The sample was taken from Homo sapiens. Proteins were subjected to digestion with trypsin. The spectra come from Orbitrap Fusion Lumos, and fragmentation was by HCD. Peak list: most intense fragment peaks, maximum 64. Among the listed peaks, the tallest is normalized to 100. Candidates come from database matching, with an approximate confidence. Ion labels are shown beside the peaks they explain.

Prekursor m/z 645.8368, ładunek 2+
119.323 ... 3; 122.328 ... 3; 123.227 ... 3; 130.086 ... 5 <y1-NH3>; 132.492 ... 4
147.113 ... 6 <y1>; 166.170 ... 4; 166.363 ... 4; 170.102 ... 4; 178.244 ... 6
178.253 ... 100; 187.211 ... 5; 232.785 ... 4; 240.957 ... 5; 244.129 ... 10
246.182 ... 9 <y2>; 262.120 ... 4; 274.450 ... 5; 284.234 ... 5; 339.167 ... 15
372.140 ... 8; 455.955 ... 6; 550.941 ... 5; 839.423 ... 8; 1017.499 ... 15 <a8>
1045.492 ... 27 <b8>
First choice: C[+57.0215]LINEC[+57.0215]VRVK [30%]
Measured neutral mass: 1289.659 Da